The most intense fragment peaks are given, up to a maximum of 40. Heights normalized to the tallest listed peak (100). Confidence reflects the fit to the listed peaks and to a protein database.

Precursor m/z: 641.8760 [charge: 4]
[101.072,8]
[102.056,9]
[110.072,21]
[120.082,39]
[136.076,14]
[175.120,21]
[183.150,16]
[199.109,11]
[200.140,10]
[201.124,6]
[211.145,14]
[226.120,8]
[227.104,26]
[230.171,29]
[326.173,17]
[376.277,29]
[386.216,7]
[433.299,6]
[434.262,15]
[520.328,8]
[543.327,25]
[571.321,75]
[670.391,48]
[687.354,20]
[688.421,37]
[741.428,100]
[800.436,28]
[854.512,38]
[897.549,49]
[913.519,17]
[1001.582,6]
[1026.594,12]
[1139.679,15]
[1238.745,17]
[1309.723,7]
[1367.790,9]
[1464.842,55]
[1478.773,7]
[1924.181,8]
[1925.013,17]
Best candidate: (+229.16)-GFHVALFVPEVIEPGK(+229.16)PGGR
ID confidence: near certain
Not ruled out: none found
Modified residues: a TMT 6/10/11-plex tag on the N-terminus and a TMT 6/10/11-plex tag on K16
Molecular formula: C115[13C]8H192N28[15N]2O29
Calculated monoisotopic mass: 2563.4681 Da
Mass error: +2.7 ppm
Intensity explained: 71%
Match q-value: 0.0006
Taxon: Cupriavidus necator
Observed mass: 2563.475 Da
Order not shown by the fragments: G1-F2, P14-K16, P17-G19
Interpreted peaks:
mz,ion
102.056,immonium E
110.072,immonium H
120.082,immonium F
175.120,y1
199.109,int. PE-28
227.104,int. PE
230.171,tag ion
326.173,int. VPE
386.216,y4
434.262,b2
543.327,a3
571.321,b3
670.391,b4
741.428,b5
854.512,b6
897.549,y7
1001.582,b7
1026.594,y8
1139.679,y9
1238.745,y10
1367.790,y11
1464.842,y12

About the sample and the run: Species of origin: Cupriavidus necator H16. The protease here was trypsin. Instrument | Q Exactive. Processing: isotope clusters collapsed and converted to charge 1; other peaks left as measured.